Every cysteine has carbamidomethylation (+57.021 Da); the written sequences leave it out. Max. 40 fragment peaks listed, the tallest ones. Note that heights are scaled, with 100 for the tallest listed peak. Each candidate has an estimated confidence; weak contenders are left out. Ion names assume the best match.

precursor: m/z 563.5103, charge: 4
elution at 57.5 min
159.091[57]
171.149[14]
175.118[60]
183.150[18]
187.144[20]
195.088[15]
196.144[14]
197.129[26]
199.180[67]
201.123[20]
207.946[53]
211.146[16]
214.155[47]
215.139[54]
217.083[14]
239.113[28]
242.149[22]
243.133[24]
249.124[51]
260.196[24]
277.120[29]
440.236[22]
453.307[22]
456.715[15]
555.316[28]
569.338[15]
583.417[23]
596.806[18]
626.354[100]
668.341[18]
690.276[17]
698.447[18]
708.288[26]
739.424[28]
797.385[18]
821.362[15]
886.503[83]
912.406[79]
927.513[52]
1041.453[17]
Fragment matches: y7 at 912.41 | y1 at 175.12 | b6 at 708.29 | y3 at 440.24 | y6 at 797.39 | y5 at 668.34 | y8 at 1041.45 | b6-H2O at 690.28 | b7 at 821.36 | y7 2+ at 456.72
First choice: SDM[Oxidation]KETIFELEDEVEQHR, high
Monoisotopic mass: 2250.0110 Da
Matched intensity: 22%
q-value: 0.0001
Protein match: Cytospin-A (SPECC1L, Q69YQ0)
Location: 684-701
Taxon: Homo sapiens
Residues whose order the peaks leave open: S1-T6, F8-L10, V14-E15, Q16-H17

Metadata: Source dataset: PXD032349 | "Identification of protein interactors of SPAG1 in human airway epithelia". Source species: Homo sapiens. Digestion was done with trypsin. How were the spectra acquired? On Q Exactive HF, using HCD.